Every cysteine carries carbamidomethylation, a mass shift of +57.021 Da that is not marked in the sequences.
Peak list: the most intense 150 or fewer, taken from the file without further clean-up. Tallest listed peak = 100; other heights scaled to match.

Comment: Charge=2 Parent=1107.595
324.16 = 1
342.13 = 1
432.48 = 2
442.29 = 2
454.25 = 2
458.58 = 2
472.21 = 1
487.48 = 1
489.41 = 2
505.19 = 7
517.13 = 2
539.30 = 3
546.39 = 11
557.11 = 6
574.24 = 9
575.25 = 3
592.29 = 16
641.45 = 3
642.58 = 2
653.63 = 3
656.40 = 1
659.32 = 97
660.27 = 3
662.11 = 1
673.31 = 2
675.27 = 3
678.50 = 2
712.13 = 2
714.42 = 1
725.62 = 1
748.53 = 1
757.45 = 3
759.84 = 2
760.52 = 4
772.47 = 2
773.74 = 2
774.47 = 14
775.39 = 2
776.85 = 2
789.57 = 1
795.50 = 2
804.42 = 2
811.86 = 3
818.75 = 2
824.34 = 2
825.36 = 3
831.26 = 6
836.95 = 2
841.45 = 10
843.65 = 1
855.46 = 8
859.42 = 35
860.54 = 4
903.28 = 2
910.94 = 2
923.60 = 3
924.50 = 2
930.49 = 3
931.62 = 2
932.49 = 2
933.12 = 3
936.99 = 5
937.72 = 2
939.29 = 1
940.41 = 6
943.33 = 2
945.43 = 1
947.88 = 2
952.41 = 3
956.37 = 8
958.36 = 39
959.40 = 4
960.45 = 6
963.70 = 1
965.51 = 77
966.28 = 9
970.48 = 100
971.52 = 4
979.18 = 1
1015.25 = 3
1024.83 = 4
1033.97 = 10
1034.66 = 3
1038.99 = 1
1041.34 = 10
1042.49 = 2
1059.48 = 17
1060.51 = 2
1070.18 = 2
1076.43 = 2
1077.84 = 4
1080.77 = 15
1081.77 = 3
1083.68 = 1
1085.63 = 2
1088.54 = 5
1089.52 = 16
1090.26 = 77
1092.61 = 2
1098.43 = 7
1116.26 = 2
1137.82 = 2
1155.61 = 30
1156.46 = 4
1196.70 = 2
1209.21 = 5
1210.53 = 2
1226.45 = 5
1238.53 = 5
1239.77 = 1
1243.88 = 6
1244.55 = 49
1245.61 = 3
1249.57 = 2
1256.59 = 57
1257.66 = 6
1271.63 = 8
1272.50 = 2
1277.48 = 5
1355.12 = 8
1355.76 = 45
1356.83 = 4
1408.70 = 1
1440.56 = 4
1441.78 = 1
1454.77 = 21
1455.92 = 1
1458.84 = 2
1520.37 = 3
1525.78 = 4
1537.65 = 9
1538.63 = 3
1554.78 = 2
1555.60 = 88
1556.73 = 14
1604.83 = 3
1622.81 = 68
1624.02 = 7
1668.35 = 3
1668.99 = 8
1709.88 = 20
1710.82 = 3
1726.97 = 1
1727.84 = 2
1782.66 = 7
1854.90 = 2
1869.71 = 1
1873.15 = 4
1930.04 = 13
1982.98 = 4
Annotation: y6 = 546.39, y7 = 659.32, y8 = 774.47, y10 = 970.48, y12 = 1155.61, y13 = 1256.59, y14 = 1355.76, y14++ = 678.50, y15 = 1454.77, y16 = 1525.78, y17 = 1622.81, y18 = 1709.88, y19 = 1873.15, y19++ = 936.99, y20 = 1930.04, y20++ = 965.51, y21++ = 1033.97, b4 = 505.19, b5 = 592.29, b8 = 859.42, b9 = 958.36, b10 = 1059.48, b12 = 1244.55, b14 = 1440.56, b15 = 1555.60, b16 = 1668.99, b20 = 1982.98, y7-H2O = 641.45, y8-NH3 = 757.45, y10-H2O = 952.41, y13-H2O = 1238.53, y17-H2O = 1604.83, y19-H2O = 1854.90, y20-H2O++ = 956.37, b5-H2O = 574.24, b8-H2O = 841.45, b9-H2O = 940.41, b10-H2O = 1041.34, b12-H2O = 1226.45, b15-H2O = 1537.65, a8 = 831.26, a9 = 930.49, a11 = 1088.54, y9-H2O or y18++ = 855.46, b5-H2O isotope = 575.25, y7 isotope = 660.27, y8 isotope = 775.39, b8 isotope = 860.54, b9 isotope = 959.40, y10 isotope = 971.52, b10-H2O isotope = 1042.49, b10 isotope = 1060.51, y12 isotope = 1156.46, b12 isotope = 1245.61, y13 isotope = 1257.66, y14 isotope = 1356.83, y15 isotope = 1455.92, b15 isotope = 1556.73, y18 isotope = 1710.82
Best candidate: FHGYSPAVVTGKPVDLGGSLGR - 99%
Modified residues: none
Elemental formula: C100H156N28O29
From protein: Glutamate dehydrogenase 1, mitochondrial (GDH1, Q852M0)
Order not fixed by the main ion series: G11-K12, P13-V14, G17-L20, G21-R22

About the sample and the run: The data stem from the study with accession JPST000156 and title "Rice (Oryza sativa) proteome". Organism of origin: Oryza sativa. Sample details: material: undifferentiated cultured cells; extract: tryptic digest; fraction: IEF fraction 5. Protein digestion was performed with trypsin. MS/MS acquired on LTQ Orbitrap. Fragment tolerance: 0.5 m/z.